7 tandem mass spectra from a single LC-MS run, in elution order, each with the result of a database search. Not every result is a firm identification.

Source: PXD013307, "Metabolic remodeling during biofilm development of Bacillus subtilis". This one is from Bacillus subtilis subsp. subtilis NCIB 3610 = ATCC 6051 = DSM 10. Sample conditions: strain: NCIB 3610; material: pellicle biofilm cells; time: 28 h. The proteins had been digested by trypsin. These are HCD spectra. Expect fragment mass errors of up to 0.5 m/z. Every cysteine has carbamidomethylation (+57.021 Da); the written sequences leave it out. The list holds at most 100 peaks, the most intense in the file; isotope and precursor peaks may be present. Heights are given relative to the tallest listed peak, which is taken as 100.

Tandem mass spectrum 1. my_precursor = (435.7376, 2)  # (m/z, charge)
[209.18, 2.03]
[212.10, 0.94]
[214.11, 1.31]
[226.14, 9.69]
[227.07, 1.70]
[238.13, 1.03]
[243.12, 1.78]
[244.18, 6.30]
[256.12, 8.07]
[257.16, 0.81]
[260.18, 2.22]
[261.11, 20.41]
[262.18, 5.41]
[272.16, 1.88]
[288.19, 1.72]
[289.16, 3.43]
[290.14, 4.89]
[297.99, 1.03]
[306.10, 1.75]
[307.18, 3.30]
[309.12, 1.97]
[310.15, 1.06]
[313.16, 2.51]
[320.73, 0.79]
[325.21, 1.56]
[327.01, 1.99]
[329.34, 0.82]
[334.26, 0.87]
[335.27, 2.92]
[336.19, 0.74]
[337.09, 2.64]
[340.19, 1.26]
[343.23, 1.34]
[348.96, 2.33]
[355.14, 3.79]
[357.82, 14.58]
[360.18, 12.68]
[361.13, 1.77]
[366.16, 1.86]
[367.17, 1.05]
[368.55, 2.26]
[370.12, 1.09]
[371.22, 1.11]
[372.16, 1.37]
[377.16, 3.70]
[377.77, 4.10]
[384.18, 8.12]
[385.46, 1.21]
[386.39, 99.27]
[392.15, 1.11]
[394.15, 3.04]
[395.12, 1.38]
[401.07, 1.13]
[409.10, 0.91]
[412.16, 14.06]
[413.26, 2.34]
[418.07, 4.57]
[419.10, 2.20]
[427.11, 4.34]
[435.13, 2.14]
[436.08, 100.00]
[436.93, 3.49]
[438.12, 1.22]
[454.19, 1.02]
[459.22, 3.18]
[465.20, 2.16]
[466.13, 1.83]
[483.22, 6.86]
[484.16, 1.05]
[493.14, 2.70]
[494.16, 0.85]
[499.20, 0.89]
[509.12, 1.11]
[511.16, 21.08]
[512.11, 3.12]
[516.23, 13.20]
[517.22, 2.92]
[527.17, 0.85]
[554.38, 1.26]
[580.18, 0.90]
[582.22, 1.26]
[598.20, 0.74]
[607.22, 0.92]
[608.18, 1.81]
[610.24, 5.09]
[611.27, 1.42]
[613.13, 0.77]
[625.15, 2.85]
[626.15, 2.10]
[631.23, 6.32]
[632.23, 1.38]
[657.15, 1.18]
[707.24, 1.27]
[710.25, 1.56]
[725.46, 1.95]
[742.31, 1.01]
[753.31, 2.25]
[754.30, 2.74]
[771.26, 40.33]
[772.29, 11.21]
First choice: no reliable match

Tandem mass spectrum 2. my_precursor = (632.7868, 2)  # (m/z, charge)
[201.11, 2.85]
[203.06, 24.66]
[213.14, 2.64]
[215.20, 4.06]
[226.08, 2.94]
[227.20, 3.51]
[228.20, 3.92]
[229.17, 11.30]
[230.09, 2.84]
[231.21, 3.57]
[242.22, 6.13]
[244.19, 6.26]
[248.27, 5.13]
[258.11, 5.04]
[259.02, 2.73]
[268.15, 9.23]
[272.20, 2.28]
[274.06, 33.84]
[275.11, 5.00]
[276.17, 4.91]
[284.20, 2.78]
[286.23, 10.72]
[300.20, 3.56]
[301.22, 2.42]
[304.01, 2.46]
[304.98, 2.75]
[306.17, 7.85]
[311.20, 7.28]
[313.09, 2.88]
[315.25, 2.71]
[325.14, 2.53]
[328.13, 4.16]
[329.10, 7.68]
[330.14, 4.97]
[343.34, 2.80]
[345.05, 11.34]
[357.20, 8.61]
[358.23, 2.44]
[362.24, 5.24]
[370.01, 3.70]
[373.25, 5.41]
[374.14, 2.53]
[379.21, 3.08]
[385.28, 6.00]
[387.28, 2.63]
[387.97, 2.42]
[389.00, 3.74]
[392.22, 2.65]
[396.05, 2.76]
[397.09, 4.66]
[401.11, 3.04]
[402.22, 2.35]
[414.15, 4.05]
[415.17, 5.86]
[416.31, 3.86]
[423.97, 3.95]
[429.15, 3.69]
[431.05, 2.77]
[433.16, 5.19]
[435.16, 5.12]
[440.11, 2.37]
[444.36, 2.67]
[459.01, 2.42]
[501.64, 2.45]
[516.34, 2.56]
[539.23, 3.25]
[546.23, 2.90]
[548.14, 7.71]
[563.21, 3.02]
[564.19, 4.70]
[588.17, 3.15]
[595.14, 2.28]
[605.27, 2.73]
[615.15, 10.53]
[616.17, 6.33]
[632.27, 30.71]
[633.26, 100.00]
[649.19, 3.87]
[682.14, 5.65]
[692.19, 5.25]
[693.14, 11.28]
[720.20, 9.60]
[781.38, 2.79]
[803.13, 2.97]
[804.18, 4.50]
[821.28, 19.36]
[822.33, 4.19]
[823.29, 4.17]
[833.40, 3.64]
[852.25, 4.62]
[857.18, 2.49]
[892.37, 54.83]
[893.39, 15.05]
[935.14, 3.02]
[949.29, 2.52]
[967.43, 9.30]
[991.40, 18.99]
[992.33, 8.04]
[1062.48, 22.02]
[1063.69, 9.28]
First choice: AMAVAQEQ(deam)EMR, 0.85; alternatively AMAVAQ(deam)EQEMR, 0.15
Theoretical neutral mass: 1263.5588 Da
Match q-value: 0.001
Matched peaks for the first candidate:
y7: 892.37
b3: 274.06
b2: 203.06
y9: 1062.48
y6: 821.28
y8: 991.40
y7 isotope: 893.39
y5: 693.14
y8 isotope: 992.33
y2: 306.17
b4: 373.25
y3: 435.16
y4: 564.19
y6 isotope: 822.33
y4-H2O: 546.23

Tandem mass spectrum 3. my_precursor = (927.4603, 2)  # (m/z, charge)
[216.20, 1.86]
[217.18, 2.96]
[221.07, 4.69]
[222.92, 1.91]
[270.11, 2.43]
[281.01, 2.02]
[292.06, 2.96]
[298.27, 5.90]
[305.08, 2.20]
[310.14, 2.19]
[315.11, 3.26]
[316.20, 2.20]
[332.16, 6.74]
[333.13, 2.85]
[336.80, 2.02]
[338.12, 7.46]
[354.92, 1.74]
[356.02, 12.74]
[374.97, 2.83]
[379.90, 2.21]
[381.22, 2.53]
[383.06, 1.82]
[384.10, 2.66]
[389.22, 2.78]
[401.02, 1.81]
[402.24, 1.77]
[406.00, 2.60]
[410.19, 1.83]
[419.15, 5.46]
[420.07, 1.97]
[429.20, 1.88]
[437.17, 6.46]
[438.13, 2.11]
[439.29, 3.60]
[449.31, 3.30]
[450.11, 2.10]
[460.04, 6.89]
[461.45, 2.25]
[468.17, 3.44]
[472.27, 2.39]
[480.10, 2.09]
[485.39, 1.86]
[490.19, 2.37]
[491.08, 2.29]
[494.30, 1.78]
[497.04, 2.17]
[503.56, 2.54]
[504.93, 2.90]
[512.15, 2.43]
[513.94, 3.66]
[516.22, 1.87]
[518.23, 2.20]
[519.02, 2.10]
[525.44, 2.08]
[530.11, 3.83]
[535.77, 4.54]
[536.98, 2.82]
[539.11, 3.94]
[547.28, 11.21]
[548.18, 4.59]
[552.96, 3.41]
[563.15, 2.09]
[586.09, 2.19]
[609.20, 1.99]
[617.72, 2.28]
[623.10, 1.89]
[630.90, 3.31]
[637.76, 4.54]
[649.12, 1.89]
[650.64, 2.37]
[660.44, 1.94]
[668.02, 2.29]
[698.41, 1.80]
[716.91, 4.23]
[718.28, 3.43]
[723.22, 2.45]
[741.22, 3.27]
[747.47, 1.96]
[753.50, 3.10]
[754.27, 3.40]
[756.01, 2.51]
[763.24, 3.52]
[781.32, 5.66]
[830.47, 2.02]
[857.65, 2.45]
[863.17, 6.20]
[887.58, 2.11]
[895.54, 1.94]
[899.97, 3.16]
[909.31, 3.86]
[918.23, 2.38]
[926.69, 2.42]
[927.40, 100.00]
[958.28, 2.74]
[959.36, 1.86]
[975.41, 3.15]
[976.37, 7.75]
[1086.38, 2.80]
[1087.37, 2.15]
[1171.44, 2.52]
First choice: GYDTVLTQNGSGISQGQK isolated at M+1, 0.90; alternatively GYDTVLTQN(deam)GSGISQGQK, 0.05
Theoretical neutral mass: 1851.8963 Da
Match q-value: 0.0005
Matched peaks for the first candidate:
y5: 547.28
y4: 460.04
y3: 332.16
b4: 437.17
b4-H2O: 419.15
b2: 221.07
y5 isotope: 548.18
y3-NH3: 315.11
y10: 975.41
b5-H2O: 518.23
b4 isotope: 438.13
b4-H2O isotope: 420.07
y6: 660.44

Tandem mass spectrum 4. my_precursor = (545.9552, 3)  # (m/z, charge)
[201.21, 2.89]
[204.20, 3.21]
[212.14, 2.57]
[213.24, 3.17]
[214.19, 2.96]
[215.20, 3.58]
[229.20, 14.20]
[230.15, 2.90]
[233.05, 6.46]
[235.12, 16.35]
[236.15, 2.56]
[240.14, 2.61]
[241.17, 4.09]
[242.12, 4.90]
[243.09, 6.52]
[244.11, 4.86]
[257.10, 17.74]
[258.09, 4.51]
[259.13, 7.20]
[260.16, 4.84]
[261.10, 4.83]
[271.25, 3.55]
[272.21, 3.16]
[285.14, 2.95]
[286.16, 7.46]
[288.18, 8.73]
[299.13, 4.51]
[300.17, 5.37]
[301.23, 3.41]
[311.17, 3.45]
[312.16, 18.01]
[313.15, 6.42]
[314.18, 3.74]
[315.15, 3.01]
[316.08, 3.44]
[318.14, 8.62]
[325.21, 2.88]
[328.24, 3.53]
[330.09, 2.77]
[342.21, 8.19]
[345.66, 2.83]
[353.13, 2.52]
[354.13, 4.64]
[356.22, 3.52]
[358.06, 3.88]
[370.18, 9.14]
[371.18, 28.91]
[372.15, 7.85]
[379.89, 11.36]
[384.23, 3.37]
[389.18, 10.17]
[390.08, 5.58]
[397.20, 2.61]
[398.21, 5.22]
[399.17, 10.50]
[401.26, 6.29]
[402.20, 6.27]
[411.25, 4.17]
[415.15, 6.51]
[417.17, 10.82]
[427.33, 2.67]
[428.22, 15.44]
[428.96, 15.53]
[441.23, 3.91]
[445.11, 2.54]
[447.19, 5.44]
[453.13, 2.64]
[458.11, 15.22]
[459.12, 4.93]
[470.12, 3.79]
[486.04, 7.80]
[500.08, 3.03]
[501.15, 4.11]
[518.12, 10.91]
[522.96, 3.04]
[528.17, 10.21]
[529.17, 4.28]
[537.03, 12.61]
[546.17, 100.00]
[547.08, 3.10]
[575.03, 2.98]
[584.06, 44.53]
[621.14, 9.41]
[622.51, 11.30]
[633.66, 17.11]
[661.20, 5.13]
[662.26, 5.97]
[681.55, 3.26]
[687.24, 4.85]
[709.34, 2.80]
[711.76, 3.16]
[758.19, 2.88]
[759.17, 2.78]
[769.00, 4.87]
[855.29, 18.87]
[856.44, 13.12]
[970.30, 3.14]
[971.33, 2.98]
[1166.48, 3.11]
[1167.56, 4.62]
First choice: AGGAIVPVDPHYPADR isolated at M+1, 0.90
Theoretical neutral mass: 1633.8213 Da
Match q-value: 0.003
Matched peaks:
y10^2: 584.06
y7: 855.29
b4: 257.10
y11^2: 633.66
b6^2: 235.12
y7^2: 428.22
y4: 458.11
y7 isotope: 856.44
y5: 621.14
b5: 370.18
y8^2: 486.04
y4 isotope: 459.12
y5^2: 311.17
y8: 970.30
y10: 1166.48
y6: 758.19

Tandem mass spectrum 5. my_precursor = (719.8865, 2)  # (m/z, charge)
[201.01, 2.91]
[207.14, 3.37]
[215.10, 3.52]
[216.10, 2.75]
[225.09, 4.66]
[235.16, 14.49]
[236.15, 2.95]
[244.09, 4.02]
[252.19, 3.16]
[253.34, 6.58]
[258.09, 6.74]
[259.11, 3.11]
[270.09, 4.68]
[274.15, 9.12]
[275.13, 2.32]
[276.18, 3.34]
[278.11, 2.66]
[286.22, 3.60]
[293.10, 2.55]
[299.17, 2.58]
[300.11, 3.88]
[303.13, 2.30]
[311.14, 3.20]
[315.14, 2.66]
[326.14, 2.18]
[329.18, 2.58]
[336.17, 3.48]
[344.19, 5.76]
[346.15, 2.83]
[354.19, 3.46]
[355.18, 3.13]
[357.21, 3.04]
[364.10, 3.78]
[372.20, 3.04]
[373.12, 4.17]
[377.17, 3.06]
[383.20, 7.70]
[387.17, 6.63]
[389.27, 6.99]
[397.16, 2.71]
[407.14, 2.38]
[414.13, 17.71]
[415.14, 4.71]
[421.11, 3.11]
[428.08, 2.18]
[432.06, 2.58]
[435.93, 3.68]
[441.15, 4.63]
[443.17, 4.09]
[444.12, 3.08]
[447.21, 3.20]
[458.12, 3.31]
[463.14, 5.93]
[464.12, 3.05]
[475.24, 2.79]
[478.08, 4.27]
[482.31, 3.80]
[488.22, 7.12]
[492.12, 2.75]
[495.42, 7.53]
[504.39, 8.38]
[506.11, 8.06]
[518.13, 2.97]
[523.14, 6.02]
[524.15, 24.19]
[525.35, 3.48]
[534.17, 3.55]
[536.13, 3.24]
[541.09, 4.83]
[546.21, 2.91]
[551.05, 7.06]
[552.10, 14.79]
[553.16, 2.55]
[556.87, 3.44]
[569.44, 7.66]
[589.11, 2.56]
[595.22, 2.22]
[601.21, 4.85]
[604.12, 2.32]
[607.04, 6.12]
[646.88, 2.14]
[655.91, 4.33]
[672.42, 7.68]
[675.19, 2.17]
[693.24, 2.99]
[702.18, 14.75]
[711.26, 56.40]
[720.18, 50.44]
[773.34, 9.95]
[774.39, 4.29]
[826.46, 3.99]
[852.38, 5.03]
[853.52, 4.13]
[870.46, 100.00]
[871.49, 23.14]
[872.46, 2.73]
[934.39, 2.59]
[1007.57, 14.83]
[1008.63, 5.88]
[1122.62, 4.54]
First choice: QSTDHPTALVLTR, 0.99
Theoretical neutral mass: 1437.7576 Da
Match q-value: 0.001
Matched peaks:
y8: 870.46
p-H2O^2: 711.26
y8 isotope: 871.49
b4-H2O: 414.13
y9: 1007.57
b5-NH3: 552.10
y7: 773.34
y9^2: 504.39
y6: 672.42
y4: 488.22
y3: 389.27
y9 isotope: 1008.63
y10: 1122.62
y7 isotope: 774.39
b3-NH3: 300.11
y2: 276.18
b9-NH3: 934.39
b3-H2O: 299.17
b4: 432.06
b5-NH3 isotope: 553.16

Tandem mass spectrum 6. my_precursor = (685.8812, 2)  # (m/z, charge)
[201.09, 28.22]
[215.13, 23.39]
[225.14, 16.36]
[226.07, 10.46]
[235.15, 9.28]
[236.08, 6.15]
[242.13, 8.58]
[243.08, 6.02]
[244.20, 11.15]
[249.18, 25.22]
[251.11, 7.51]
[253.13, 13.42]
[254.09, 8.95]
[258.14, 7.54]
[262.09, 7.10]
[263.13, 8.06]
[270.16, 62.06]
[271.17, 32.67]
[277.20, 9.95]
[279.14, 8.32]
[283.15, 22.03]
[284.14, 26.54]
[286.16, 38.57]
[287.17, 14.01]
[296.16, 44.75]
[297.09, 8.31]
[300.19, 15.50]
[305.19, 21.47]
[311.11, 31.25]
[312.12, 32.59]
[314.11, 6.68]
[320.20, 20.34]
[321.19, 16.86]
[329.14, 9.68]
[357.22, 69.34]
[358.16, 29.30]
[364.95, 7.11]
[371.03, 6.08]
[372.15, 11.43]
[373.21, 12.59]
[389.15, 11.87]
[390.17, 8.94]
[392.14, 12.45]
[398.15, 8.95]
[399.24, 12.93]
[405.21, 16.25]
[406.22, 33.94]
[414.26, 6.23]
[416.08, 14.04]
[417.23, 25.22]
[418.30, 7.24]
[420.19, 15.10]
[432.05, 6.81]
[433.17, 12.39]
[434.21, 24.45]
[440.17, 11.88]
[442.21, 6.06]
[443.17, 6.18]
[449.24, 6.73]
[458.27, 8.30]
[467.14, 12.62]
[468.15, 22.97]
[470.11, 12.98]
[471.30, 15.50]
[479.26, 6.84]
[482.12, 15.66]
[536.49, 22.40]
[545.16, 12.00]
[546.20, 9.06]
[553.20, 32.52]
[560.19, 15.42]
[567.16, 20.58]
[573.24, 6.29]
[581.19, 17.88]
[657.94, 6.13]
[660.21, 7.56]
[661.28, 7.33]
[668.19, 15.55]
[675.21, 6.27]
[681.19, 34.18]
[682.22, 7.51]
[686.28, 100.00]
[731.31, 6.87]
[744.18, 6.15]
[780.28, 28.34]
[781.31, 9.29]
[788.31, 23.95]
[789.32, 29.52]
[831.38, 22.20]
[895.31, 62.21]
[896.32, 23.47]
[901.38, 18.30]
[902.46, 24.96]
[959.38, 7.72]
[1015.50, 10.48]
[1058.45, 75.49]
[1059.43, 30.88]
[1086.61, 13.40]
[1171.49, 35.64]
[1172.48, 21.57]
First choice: DAVAIIGAN(deam)STPLK, 0.65
Matched peaks:
y3 or b4: 357.22
b3: 286.16
y8: 788.31
y9: 901.38
b5: 470.11
y5: 545.16
a4: 329.14
y2-H2O: 242.13
y4: 458.27
y6: 660.21
a3: 258.14
y7: 731.31

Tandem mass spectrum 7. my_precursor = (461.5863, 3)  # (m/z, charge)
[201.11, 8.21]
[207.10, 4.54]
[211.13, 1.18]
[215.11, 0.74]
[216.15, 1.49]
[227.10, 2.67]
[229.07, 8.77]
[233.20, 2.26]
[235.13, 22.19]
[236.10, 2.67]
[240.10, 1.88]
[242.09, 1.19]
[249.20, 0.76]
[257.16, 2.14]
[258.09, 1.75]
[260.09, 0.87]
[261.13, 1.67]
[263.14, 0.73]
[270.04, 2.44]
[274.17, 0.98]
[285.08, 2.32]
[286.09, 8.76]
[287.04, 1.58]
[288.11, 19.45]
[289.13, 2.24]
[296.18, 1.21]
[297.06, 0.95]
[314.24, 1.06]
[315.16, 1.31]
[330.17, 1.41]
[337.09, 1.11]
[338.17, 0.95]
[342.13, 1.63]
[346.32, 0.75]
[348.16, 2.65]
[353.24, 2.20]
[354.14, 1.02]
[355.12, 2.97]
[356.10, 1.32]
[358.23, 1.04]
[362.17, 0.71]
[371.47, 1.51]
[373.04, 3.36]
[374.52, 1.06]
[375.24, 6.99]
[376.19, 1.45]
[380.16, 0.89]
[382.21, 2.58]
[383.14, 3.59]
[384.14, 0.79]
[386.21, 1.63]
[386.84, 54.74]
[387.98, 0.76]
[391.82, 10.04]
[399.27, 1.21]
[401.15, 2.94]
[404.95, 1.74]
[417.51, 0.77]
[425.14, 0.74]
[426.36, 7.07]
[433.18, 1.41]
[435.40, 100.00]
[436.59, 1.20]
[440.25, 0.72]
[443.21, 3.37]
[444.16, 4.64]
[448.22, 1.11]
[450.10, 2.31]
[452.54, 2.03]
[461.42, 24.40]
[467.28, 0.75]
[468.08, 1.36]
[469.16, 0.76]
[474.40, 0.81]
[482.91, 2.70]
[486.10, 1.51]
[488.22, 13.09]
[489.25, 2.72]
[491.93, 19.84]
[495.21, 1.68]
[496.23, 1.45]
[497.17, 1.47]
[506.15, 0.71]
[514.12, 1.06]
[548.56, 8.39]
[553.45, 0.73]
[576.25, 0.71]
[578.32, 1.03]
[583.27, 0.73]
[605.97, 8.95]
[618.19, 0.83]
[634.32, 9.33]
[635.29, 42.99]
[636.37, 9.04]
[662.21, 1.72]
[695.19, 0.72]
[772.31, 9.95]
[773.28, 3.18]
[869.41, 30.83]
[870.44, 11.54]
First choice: N(deam)GDLLPHFITVR, 0.99
Theoretical neutral mass: 1381.7354 Da
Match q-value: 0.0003
Matched peaks:
y7^2: 435.40
y6^2: 386.84
y5: 635.29
y7: 869.41
y8^2: 491.93
b3: 288.11
y4: 488.22
y7 isotope: 870.44
y6: 772.31
y11^2: 634.32
y5 isotope: 636.37
y10^2: 605.97
y9^2: 548.56
b4^2: 201.11
y3: 375.24
b4-H2O: 383.14
a4: 373.04
y6 isotope: 773.28
b4: 401.15
y4 isotope: 489.25
b3-H2O: 270.04
y2-NH3: 257.16
y3 isotope: 376.19
b4-H2O isotope: 384.14